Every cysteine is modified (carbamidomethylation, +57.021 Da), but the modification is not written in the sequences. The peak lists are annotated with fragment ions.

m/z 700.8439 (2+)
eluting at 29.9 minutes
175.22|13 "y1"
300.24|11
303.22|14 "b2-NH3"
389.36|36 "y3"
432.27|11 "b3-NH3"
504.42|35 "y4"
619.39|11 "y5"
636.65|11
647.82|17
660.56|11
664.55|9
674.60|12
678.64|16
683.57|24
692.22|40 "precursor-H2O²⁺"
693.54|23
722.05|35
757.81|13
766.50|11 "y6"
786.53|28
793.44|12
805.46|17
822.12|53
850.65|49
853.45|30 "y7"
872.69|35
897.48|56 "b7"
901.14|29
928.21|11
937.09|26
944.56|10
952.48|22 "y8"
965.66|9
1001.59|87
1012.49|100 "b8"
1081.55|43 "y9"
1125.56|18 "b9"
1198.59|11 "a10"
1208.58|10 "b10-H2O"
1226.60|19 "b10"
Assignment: YREVSFDDLTR, firm, 99%
Elemental formula: C61H93N17O21 | Bond coverage: 9 of 10 | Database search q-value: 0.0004 | Neutral mass: 1399.673 Da | Stretches of unproven order: Y1-R2

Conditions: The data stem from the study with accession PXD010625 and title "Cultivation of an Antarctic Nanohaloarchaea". Sample details: run type: fraction series; organism: Candidatus Nanohaloarchaeum antarcticus with Halorubrum lacusprofundi (enrichment co-culture); material: cells (whole cell protein extract); extract: SDS-PAGE gel slice, in-gel trypsin digest; fraction: gel slice below 52 kDa. The digesting enzyme was trypsin. Acquired on Orbitrap Fusion Lumos. Fragment m/z values are accurate only to about 0.5.